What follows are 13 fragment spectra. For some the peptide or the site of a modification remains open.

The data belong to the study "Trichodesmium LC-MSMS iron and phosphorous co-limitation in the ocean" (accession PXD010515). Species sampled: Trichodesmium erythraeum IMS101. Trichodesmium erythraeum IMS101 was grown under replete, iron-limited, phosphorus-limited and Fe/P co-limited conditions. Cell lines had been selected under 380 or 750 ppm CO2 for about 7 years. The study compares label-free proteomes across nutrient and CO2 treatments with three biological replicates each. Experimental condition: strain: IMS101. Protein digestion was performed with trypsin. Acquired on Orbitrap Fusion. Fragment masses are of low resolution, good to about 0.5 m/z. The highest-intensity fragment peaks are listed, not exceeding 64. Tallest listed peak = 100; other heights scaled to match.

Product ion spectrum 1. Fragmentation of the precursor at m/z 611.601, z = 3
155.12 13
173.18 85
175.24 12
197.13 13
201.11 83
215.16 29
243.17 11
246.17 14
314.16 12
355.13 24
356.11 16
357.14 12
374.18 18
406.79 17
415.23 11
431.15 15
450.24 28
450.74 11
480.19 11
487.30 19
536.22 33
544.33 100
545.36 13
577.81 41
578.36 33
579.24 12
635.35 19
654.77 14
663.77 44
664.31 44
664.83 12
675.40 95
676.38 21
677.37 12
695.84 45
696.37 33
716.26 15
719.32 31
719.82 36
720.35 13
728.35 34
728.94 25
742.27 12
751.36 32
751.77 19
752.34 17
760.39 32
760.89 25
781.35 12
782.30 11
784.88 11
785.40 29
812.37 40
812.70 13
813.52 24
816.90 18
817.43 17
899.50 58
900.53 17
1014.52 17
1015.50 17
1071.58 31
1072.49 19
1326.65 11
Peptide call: AEIEGDM[+15.9949]GDSHMGLQAR
Confidence: 0.99
Theoretical neutral mass: 1831.7829 Da | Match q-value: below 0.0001 | Source protein: Protein RecA (recA, Q111E0) | Species: Trichodesmium erythraeum | Order not shown by the fragments: A1-E2, G5-M7
Fragment assignments: 175.24 y1; 246.17 y2; 374.18 y3; 487.30 y4; 544.33 y5; 675.40 y6; 812.37 y7; 899.50 y8; 450.24 y8 2+; 1014.52 y9; 1071.58 y10; 536.22 y10 2+; 695.84 y13 2+; 760.39 y14 2+; 816.90 y15 2+; 201.11 b2; 314.16 b3; 785.40 b15-H2O 2+; 173.18 a2; 415.23 a4; 545.36 y5 isotope; 676.38 y6 isotope; 900.53 y8 isotope; 1072.49 y10 isotope

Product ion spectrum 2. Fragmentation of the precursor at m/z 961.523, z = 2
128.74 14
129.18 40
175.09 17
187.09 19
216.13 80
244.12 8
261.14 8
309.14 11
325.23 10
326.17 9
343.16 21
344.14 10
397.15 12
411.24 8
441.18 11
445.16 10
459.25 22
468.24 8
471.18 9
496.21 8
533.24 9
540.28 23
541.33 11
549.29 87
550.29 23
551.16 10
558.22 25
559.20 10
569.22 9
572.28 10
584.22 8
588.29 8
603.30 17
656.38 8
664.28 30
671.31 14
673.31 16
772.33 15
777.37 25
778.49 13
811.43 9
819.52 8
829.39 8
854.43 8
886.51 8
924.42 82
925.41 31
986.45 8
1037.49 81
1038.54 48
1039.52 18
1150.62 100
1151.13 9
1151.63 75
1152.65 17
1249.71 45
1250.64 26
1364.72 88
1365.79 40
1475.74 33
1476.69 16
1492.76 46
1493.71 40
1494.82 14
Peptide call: DVSKQDVLLFIDNIFR
Confidence: 0.99
Theoretical neutral mass: 1921.0309 Da | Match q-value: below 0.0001 | Source protein: ATP synthase subunit beta (atpD, Q10Z38) | Species: Trichodesmium erythraeum | Order not shown by the fragments: D1-V2, N13-F15
Fragment assignments: 175.09 y1; 549.29 y4; 664.28 y5; 777.37 y6; 924.42 y7; 1037.49 y8; 1150.62 y9; 1249.71 y10; 1364.72 y11; 1492.76 y12; 811.43 y13 2+; 854.43 y14 2+; 558.22 b5; 673.31 b6; 772.33 b7; 1475.74 y12-NH3; 540.28 b5-H2O; 656.38 b6-NH3; 187.09 a2; 541.33 b5-H2O isotope; 550.29 y4 isotope; 559.20 b5 isotope; 778.49 y6 isotope; 925.41 y7 isotope; 1038.54 y8 isotope; 1250.64 y10 isotope; 1365.79 y11 isotope; 1476.69 y12-NH3 isotope; 1493.71 y12 isotope

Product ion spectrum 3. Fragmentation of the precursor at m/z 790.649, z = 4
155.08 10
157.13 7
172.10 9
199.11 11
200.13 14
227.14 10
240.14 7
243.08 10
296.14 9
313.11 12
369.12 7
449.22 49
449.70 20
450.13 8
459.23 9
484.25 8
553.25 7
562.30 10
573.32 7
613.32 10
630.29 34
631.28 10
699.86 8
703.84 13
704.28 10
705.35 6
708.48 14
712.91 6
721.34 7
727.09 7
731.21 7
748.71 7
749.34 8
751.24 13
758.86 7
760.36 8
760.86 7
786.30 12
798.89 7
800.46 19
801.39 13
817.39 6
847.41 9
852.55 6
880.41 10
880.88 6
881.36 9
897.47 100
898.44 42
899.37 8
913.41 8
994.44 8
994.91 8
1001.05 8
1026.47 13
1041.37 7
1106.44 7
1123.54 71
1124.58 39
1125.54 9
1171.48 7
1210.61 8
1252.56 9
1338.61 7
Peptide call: QALEESC[+57.0215]LQLHDLIEKEPEPGLGNGGLGR
Confidence: 0.90
Theoretical neutral mass: 3158.5666 Da | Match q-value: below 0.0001 | Source protein: Alpha-1,4 glucan phosphorylase (Tery_0218, Q119W7) | Species: Trichodesmium erythraeum | Order not shown by the fragments: Q1-A2, E4-L10, H11-D12, L13-K16, G21-L22, G25-R29
Fragment assignments: 459.23 y5; 573.32 y6; 630.29 y7; 800.46 y9; 897.47 y10; 449.22 y10 2+; 1026.47 y11; 1123.54 y12; 562.30 y12 2+; 1252.56 y13; 994.44 y19 2+; 200.13 b2; 313.11 b3; 712.91 b12 2+; 613.32 y7-NH3; 880.41 y10-NH3; 296.14 b3-NH3; 553.25 b5-H2O; 913.41 b8-H2O; 1041.37 b9-H2O; 172.10 a2; 786.30 prec-H2O 4+; 631.28 y7 isotope; 898.44 y10 isotope; 1124.58 y12 isotope

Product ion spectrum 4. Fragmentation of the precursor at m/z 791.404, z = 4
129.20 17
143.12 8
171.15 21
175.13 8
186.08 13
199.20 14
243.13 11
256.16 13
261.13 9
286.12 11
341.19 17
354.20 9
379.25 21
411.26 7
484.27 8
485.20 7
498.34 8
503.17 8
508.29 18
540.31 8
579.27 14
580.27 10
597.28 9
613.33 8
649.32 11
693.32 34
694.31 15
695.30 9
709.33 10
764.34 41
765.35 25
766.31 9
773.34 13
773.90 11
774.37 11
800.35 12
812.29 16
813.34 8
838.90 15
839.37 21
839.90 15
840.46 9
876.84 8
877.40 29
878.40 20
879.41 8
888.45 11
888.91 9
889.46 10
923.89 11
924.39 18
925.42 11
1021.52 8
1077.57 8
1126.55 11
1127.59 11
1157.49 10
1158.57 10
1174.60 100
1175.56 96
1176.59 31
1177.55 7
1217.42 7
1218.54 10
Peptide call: VVGIDLGTTNSC[+57.0215]VAVMEGGKPTVIANAEGFR
Confidence: 0.99
Theoretical neutral mass: 3161.5849 Da | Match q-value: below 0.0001 | Source protein: Chaperone protein DnaK (dnaK, Q116E2) | Species: Trichodesmium erythraeum | Order not shown by the fragments: I4-D5, G7-C12, E17-K20, T22-V23, G29-F30
Fragment assignments: 175.13 y1; 379.25 y3; 508.29 y4; 579.27 y5; 693.32 y6; 764.34 y7; 877.40 y8; 1077.57 y10; 1174.60 y11; 773.34 y15 2+; 839.37 y16 2+; 888.45 y17 2+; 923.89 y18 2+; 199.20 b2; 256.16 b3; 484.27 b5; 597.28 b6; 1217.42 b12; 800.35 b16-H2O 2+; 171.15 a2; 694.31 y6 isotope; 765.35 y7 isotope; 878.40 y8 isotope

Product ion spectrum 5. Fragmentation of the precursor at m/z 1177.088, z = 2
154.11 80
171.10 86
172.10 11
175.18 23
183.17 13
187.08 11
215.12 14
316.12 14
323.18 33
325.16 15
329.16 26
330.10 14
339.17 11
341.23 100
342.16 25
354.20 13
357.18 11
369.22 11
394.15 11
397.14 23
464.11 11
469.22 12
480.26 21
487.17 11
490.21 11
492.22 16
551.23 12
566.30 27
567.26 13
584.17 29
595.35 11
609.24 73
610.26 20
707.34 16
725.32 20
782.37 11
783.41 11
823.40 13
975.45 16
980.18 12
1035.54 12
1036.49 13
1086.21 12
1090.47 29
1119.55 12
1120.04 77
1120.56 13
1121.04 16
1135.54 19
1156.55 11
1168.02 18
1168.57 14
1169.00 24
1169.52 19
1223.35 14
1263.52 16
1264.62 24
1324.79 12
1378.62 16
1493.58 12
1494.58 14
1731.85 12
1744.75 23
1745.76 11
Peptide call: DVNYIVRDDEVVIVDEFTGR
Confidence: 0.99
Theoretical neutral mass: 2352.1598 Da | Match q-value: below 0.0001 | Source protein: Protein translocase subunit SecA (secA, Q10VW7) | Species: Trichodesmium erythraeum | Order not shown by the fragments: V2-N3, I5-R7, E10-V11, V12-I13, V14-D15, F17-G19
Fragment assignments: 175.18 y1; 480.26 y4; 609.24 y5; 823.40 y7; 1035.54 y9; 1263.52 y11; 1378.62 y12; 1493.58 y13; 1120.04 y19 2+; 329.16 b3; 492.22 b4; 975.45 b8; 1090.47 b9; 1744.75 b15; 316.12 y3-NH3; 707.34 y6-NH3; 1731.85 y15-NH3; 187.08 a2; 464.11 a4; 215.12 b2 or y2-NH3; 1168.02 prec-H2O 2+; 610.26 y5 isotope; 1494.58 y13 isotope; 1745.76 b15 isotope

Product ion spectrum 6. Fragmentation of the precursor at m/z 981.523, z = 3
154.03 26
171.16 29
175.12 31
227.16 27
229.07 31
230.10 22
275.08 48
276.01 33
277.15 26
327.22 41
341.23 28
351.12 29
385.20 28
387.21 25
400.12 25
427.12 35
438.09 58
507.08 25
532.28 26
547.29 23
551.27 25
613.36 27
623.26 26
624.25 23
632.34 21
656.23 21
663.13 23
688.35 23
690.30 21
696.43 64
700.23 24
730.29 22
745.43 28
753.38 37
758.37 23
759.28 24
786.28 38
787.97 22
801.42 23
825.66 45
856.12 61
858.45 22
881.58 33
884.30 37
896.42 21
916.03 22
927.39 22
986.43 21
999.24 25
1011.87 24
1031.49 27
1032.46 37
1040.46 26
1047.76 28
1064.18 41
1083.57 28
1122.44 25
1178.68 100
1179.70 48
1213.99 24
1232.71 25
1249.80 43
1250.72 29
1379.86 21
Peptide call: NC[+57.0215]YLILTDSGGLQEEAPSLGKPVLVLR
Confidence: 0.90
Theoretical neutral mass: 2941.5583 Da | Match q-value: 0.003 | Source protein: UDP-N-acetylglucosamine 2-epimerase (non-hydrolyzing) (Tery_2401, Q112F5) | Species: Trichodesmium erythraeum | Order not shown by the fragments: N1-C2, T7-E14, P17-L19, G20-K21, P22-L24, V25-L26
Fragment assignments: 175.12 y1; 387.21 y3; 696.43 y6; 881.58 y8; 1178.68 y11; 1249.80 y12; 690.30 y13 2+; 1083.57 y21 2+; 275.08 b2; 438.09 b3; 551.27 b4; 1031.49 b19 2+; 1232.71 y12-NH3; 745.43 y14-H2O 2+; 759.28 b6-H2O; 1179.70 y11 isotope; 1250.72 y12 isotope

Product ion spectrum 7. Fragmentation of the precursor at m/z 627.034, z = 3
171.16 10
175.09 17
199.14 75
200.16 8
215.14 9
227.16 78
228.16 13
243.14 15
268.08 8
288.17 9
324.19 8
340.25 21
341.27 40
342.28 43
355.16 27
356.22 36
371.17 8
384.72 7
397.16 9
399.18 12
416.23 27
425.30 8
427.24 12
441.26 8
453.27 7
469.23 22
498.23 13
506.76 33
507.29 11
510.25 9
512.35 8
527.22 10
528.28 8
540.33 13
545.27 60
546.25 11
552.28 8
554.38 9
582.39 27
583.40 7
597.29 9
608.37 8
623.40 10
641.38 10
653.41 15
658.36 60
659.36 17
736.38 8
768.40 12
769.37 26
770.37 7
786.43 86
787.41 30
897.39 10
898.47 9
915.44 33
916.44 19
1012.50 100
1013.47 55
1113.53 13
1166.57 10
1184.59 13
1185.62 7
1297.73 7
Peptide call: LLILELATPEQLEQIR
Confidence: 0.99
Theoretical neutral mass: 1878.0826 Da | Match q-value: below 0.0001 | Source protein: Phosphoribosylaminoimidazole-succinocarboxamide synthase (purC, Q10VV0) | Species: Trichodesmium erythraeum | Order not shown by the fragments: none
Fragment assignments: 175.09 y1; 288.17 y2; 416.23 y3; 545.27 y4; 658.36 y5; 786.43 y6; 915.44 y7; 1012.50 y8; 506.76 y8 2+; 1113.53 y9; 1184.59 y10; 1297.73 y11; 227.16 b2; 340.25 b3; 453.27 b4; 582.39 b5; 399.18 y3-NH3; 527.22 y4-H2O; 641.38 y5-NH3; 768.40 y6-H2O; 769.37 y6-NH3; 897.39 y7-H2O; 1166.57 y10-H2O; 199.14 a2; 554.38 a5; 546.25 y4 isotope; 583.40 b5 isotope; 659.36 y5 isotope; 787.41 y6 isotope; 916.44 y7 isotope; 1013.47 y8 isotope; 1185.62 y10 isotope

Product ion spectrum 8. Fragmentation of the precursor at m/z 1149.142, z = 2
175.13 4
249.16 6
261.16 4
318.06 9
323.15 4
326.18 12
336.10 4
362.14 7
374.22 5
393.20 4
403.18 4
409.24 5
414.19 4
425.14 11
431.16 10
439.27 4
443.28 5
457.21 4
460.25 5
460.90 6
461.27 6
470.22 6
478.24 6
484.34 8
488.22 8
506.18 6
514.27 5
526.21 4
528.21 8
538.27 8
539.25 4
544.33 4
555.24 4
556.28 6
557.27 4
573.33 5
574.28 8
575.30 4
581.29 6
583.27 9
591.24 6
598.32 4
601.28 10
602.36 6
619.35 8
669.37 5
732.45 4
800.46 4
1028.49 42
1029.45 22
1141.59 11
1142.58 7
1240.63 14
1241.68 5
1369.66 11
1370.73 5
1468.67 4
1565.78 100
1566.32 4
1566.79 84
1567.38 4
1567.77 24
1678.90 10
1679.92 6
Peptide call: LGSTFLLPVEVIPMAMNPVIR
Confidence: 0.99
Theoretical neutral mass: 2296.2687 Da | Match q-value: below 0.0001 | Source protein: Ribose-5-phosphate isomerase A (rpiA, Q111U2) | Species: Trichodesmium erythraeum | Order not shown by the fragments: L1-F5, P13-M14, A15-M16, P18-I20
Fragment assignments: 175.13 y1; 484.34 y4; 598.32 y5; 800.46 y7; 1028.49 y9; 1141.59 y10; 1240.63 y11; 1369.66 y12; 1468.67 y13; 1565.78 y14; 1678.90 y15; 506.18 b5; 619.35 b6; 732.45 b7; 581.29 y5-NH3; 488.22 b5-H2O; 601.28 b6-H2O; 478.24 a5; 591.24 a6; 1029.45 y9 isotope; 1142.58 y10 isotope; 1370.73 y12 isotope; 1679.92 y15 isotope

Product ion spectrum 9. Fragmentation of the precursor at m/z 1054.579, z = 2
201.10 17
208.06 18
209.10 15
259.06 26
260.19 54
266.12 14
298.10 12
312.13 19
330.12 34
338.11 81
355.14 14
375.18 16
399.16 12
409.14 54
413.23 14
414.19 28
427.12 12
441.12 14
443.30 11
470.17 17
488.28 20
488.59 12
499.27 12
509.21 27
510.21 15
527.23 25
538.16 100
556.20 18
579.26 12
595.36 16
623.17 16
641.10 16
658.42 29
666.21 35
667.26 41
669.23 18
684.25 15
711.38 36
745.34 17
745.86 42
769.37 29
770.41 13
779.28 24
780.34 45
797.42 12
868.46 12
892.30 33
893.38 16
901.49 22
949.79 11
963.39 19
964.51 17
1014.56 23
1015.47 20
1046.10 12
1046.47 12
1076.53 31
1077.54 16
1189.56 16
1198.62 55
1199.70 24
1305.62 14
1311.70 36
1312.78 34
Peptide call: QPEAEEIIAILDQGIIDIK
Confidence: 0.99
Theoretical neutral mass: 2107.1413 Da | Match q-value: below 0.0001 | Source protein: peptidylprolyl isomerase (Tery_1312, Q116D7) | Species: Trichodesmium erythraeum | Order not shown by the fragments: Q1-E3, A4-E6, A9-I10, D12-Q13, G14-I15, I18-K19
Fragment assignments: 260.19 y2; 375.18 y3; 488.28 y4; 658.42 y6; 901.49 y8; 1014.56 y9; 1198.62 y11; 1311.70 y12; 355.14 b3; 684.25 b6; 797.42 b7; 208.06 b2-H2O; 338.11 b3-NH3; 409.14 b4-NH3; 538.16 b5-NH3; 666.21 b6-H2O; 667.26 b6-NH3; 779.28 b7-H2O; 780.34 b7-NH3; 963.39 b9-H2O; 1076.53 b10-H2O; 1189.56 b11-H2O; 1305.62 b12-NH3; 527.23 a5; 769.37 a7; 1199.70 y11 isotope; 1312.78 y12 isotope

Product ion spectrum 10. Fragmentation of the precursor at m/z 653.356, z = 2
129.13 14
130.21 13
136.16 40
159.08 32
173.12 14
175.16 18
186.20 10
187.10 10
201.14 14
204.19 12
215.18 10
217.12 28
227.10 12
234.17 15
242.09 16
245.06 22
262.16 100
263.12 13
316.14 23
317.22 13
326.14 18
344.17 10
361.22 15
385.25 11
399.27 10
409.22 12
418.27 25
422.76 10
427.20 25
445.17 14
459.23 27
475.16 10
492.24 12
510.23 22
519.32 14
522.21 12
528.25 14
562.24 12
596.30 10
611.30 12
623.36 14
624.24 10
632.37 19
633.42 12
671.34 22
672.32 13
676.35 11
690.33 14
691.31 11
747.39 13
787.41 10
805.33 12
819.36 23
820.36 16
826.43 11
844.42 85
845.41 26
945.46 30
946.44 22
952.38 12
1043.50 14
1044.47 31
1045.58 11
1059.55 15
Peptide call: FNVTPDLTTLGK
Confidence: 0.99
Theoretical neutral mass: 1304.6976 Da | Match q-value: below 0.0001 | Source protein: Glutamate-1-semialdehyde 2,1-aminomutase (hemL, Q110Z9) | Species: Trichodesmium erythraeum | Order not shown by the fragments: F1-N2, G11-K12
Fragment assignments: 204.19 y2; 317.22 y3; 418.27 y4; 519.32 y5; 632.37 y6; 747.39 y7; 844.42 y8; 422.76 y8 2+; 945.46 y9; 1044.47 y10; 262.16 b2; 361.22 b3; 787.41 b7; 187.10 y2-NH3; 826.43 y8-H2O; 245.06 b2-NH3; 344.17 b3-NH3; 445.17 b4-NH3; 234.17 a2; 845.41 y8 isotope; 946.44 y9 isotope; 1045.58 y10 isotope

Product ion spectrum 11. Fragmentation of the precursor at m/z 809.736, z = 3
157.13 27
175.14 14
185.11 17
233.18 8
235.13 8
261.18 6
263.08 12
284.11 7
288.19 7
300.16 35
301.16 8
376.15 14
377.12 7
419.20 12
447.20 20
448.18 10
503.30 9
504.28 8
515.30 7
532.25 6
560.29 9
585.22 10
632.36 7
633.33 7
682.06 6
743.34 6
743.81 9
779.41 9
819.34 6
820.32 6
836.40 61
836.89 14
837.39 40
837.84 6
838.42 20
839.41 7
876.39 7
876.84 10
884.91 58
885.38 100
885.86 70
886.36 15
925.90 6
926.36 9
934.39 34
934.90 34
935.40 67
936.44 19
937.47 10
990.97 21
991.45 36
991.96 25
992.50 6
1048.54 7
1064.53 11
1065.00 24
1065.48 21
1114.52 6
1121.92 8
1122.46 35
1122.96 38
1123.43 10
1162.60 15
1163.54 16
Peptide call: KS[+79.9663]DLEANVEALIQETDFLRR
Confidence: 0.55
Fragment assignments: 175.14 y1; 1064.53 y8; 263.08 b4 2+; 820.32 b7-H2O; 1048.54 b9-H2O; 560.29 b10-H2O 2+; 157.13 y1-H2O or b3-H3PO4 2+

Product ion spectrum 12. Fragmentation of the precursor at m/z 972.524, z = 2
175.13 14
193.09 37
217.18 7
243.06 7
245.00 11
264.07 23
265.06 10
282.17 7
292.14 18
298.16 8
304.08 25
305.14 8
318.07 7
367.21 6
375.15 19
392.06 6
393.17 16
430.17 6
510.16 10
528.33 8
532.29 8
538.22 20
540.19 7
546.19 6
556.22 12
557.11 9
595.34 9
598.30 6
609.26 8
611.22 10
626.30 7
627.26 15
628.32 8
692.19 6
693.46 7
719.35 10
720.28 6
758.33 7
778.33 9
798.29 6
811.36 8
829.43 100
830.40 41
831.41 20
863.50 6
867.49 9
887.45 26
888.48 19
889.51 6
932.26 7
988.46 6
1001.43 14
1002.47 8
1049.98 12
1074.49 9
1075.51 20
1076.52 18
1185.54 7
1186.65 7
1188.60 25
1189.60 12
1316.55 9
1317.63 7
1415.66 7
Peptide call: MLVGQGGILSTPAASC[+57.0215]IIR
Confidence: 0.90
Theoretical neutral mass: 1943.0332 Da | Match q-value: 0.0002 | Source protein: phosphoglucomutase (alpha-D-glucose-1,6-bisphosphate-dependent) (Tery_1084, Q116X2) | Species: Trichodesmium erythraeum | Order not shown by the fragments: M1-L2, V3-Q5, G6-I8, P12-A13, A14-I18
Fragment assignments: 175.13 y1; 719.35 y6; 887.45 y8; 988.46 y9; 1075.51 y10; 538.22 y10 2+; 1188.60 y11; 1415.66 y14; 245.00 b2; 626.30 b7-NH3; 217.18 a2; 720.28 y6 isotope; 888.48 y8 isotope; 1189.60 y11 isotope

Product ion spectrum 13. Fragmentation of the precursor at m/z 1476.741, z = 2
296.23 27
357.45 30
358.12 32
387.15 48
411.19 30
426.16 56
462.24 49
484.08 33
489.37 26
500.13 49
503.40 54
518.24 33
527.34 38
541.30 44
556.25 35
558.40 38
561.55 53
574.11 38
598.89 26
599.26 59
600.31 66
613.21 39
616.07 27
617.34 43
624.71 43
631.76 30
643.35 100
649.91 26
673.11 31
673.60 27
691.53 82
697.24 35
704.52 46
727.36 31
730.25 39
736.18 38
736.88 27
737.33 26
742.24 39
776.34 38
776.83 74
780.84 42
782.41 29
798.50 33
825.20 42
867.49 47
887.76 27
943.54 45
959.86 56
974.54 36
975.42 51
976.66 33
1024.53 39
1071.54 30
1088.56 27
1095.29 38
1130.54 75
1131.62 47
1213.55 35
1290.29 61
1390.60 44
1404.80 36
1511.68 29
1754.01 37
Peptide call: MILSGELDDLPEQAFYMVGGIDQVIAK
Confidence: 0.90
Theoretical neutral mass: 2951.4660 Da | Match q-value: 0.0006 | Source protein: ATP synthase subunit beta (atpD, Q10Z38) | Species: Trichodesmium erythraeum | Order not shown by the fragments: M1-L3, S4-D9, L10-Q13, A14-Y16, M17-I21, Q23-K27
Fragment assignments: 558.40 y5; 673.60 y6; 1130.54 y11; 1511.68 y14; 358.12 b3; 974.54 b9; 613.21 b6-H2O; 1131.62 y11 isotope